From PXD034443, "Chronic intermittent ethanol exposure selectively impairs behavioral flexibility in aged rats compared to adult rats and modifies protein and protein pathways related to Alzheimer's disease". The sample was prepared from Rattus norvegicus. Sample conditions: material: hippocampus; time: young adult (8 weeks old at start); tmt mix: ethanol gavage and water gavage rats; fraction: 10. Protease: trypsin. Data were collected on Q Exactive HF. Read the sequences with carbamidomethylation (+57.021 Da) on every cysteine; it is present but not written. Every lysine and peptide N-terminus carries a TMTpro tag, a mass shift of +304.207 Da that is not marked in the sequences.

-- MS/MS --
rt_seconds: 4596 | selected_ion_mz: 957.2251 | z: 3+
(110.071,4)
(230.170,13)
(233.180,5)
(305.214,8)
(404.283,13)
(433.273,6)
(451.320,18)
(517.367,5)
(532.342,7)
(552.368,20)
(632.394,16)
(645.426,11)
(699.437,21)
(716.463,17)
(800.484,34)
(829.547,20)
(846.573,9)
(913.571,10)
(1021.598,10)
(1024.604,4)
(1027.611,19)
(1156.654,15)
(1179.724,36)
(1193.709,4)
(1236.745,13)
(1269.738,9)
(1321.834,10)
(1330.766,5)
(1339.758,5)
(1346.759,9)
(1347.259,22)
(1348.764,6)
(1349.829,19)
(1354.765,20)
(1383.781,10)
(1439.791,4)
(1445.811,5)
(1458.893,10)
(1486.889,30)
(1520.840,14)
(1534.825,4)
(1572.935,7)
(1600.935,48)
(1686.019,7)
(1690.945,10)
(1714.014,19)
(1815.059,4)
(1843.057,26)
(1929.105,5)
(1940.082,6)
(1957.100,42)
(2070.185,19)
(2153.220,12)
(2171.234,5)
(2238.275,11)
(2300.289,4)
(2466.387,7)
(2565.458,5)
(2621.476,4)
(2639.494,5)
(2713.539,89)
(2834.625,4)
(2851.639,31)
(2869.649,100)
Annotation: 110.071: imm H, 305.214: tag ion, 404.283: b1, 451.320: y1, 517.367: b2, 552.368: y2, 632.394: b3, 699.437: y3, 800.484: y4, 913.571: y5, 1027.611: y6, 1156.654: y7, 1179.724: b5, 1236.745: b6, 1269.738: y8, 1321.834: a7, 1349.829: b7, 1383.781: y9, 1458.893: a8, 1486.889: b8, 1520.840: y10, 1572.935: a9, 1600.935: b9, 1686.019: a10, 1690.945: y12, 1714.014: b10, 1815.059: a11, 1843.057: b11, 1929.105: a12, 1940.082: b12-NH3, 1957.100: b12, 2070.185: b13, 2153.220: b14-H2O, 2171.234: b14, 2238.275: y14, 2300.289: b15-H2O, 2466.387: y16, 2869.649: prec
Candidates, best first: {"VIDKDGIHNLENITFTK": "99%"}
Elemental formula: C111[13C]21H216N26[15N]6O37; Backbone bonds with an ion: 15 of 16; Protein: Proteasome subunit beta type-2 (Psmb2, P40307); Protein positions: 182-198; Taxon: Rattus norvegicus; Measured neutral mass: 2868.653 Da; Residues the ladder does not order: K4-D5